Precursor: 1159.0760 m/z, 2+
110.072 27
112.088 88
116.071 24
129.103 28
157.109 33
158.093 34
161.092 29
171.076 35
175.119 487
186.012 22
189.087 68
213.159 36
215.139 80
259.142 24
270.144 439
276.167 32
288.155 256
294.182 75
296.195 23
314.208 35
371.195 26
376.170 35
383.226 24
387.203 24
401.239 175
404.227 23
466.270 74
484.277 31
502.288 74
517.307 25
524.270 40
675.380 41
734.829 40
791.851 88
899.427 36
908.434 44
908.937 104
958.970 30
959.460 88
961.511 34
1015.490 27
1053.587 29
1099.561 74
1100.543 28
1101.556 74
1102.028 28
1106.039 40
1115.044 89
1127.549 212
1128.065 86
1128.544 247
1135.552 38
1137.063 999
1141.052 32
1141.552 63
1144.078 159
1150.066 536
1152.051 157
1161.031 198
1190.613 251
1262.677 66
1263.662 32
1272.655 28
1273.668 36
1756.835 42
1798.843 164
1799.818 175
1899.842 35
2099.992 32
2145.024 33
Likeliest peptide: STVLTPMFVETQASQGTLQTR and a sodium ion in place of a proton (+21.982 Da), position not fixed by the fragments, probability 0.90
Protein: DNA-dependent protein kinase catalytic subunit (PRKDC, P78527) | Residues: 2599-2619 | Taxon: Homo sapiens
Ion assignments: 1150.066 [parent-H2O++], 175.119 [y1], 270.144 [b3-H2O], 288.155 [b3], 1190.613 [y11], 1128.544 [b10 isotope], 1127.549 [b10], 401.239 [b4], 1798.843 [y16-NH3], 112.088 [Imm-R-NH3], 215.139 [internal LT], 502.288 [b5], 189.087 [b2], 908.434 [y16++], 675.380 [y6], 213.159 [internal VL], 899.427 [y16-H2O++], 171.076 [b2-H2O], 376.170 [internal PMF], 314.208 [internal TVL], 158.093 [y1-NH3], 961.511 [y9], 157.109 [y1-H2O], 276.167 [y2], 484.277 [b5-H2O], 958.970 [y17++], 161.092 [a2], 1015.490 [y18++], 517.307 [y4], 383.226 [b4-H2O], 259.142 [y2-NH3], 387.203 [y3-NH3], 296.195 [internal TVL-H2O], 404.227 [y3]

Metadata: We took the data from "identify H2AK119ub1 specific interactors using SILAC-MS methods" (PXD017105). The sample derives from Homo sapiens. The study seeks nuclear proteins that bind specifically to nucleosomes carrying H2A lysine 119 monoubiquitination. Immobilised unmodified H2A or H2AK119ub1 mononucleosomes were incubated with SILAC light or heavy 293T nuclear extracts, and the pull-downs were combined and analysed in forward and label-swapped reverse experiments, each in duplicate. Experimental condition: strain: HEK293T; material: nuclear extract pull-down; extract: mononucleosome pull-down, in-gel digest; bait: H2AK119ub1 mononucleosome and unmodified H2A mononucleosome mixed. Protease: trypsin. Peptides were fragmented with HCD and the spectra were recorded on Q Exactive.